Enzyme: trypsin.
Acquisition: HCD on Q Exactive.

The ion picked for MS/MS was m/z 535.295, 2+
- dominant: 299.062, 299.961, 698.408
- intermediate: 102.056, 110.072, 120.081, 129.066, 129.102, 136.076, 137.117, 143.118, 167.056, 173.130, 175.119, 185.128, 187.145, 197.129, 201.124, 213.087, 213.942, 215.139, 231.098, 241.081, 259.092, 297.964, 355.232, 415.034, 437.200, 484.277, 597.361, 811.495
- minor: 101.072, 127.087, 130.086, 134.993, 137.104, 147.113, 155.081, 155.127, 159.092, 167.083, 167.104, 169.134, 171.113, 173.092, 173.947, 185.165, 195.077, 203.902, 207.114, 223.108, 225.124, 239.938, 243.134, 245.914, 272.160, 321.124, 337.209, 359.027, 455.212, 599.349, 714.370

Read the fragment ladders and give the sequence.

For precursor m/z 535.295 and charge 2+: neutral mass 1068.575 Da.

The y ions, taken from the C-terminus, build up from water plus a proton (19.018):
y1 185.128: +166.110 = R(+10.01)
y3 355.232: +170.104 = possibly A + V, or G + L/I (order not shown)
y4 484.277: +129.045 = E
y5 597.361: +113.084 = L/I
y6 698.408: +101.047 = T
y7 811.495: +113.087 = L/I
Subtract the last y ion from the whole peptide (MH+): 258.09 = a gap consistent with E + E

Putting the steps together: <258.09>LTLE<170.104>R(+10.01). This is not a full sequence. Leu and Ile weigh the same, so both are written L.

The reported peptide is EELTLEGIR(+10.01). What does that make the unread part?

258.09 = EE (calculated 258.085)
170.104 = GI (calculated 170.106)
The peptide's calculated mass is 1068.569 Da.

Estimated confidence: 99%
Peak labels: 698.408 [y6], 597.361 [y5], 484.277 [y4], 185.128 [y1], 231.098 [a2], 355.232 [y3], 811.495 [y7], 102.056 [a1], 259.092 [b2], 241.081 [b2-H2O], 455.212 [b4-H2O]